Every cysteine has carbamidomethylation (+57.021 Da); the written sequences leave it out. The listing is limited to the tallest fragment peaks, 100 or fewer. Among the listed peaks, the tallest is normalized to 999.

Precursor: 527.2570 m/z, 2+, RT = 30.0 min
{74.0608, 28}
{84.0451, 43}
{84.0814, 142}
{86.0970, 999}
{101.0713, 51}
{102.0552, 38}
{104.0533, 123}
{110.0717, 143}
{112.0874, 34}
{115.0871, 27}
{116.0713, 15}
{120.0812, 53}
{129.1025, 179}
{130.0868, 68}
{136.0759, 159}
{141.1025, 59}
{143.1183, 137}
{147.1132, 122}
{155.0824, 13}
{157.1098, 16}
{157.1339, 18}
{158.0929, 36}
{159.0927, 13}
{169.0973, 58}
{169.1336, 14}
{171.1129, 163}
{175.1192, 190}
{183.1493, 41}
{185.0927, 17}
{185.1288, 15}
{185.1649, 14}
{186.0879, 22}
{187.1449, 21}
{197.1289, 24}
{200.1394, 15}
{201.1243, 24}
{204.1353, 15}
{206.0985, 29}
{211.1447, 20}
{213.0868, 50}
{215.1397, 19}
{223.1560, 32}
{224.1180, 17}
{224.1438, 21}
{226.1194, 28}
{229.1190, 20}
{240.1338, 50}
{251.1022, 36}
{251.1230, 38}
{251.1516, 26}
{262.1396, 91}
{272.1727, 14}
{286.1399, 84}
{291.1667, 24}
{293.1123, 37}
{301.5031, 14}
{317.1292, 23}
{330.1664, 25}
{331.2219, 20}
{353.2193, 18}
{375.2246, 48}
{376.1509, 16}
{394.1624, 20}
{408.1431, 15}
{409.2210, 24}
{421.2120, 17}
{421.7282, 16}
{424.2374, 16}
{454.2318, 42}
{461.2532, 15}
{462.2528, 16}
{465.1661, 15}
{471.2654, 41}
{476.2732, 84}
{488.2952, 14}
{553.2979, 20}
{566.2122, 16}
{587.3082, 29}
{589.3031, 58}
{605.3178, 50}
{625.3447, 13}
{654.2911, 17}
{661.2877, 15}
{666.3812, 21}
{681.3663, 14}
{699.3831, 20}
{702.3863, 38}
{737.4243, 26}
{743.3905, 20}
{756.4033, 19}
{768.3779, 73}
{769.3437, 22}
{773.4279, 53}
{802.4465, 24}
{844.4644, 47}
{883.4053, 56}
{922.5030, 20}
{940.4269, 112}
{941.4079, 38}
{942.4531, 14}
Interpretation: LGDYETLDK
Conf.: 90%
Mods: none
Precursor mass error: -3.0 ppm
Matched intensity: 57%
Measured neutral mass: 1052.499 Da
Residues the ladder does not order: none
What each peak is:
147.11: y1
262.14: y2
375.22: y3
476.27: y4
605.32: y5
768.38: y6
883.41: y7
940.43: y8
171.11: b2
286.14: b3
129.10: y1-H2O
130.09: y1-NH3
587.31: y5-H2O
661.29: b6-H2O
143.12: a2
187.14: internal TL-CO
197.13: internal TL-H2O
201.12: internal LD-CO
215.14: internal TL
229.12: internal LD
293.11: internal YE
330.17: internal TLD
376.15: internal YET-H2O
394.16: internal YET
408.14: internal DYE
74.06: immonium T
84.05: immonium E-H2O
84.08: immonium K-NH3
86.10: immonium L/I
102.06: immonium E
136.08: immonium Y
Looks chimeric with: LPAALTQGQR (2+, m/z 527.81): y1 175.12, b2 211.14, b4 353.22, y5 589.30, y6 702.39, y7 773.43, y8 844.46

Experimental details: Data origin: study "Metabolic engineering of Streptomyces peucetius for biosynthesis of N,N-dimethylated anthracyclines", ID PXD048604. The biological material was derived from Streptomyces peucetius subsp. caesius. The proteins had been digested by trypsin. Instrument: Q Exactive HF (fragmentation by HCD).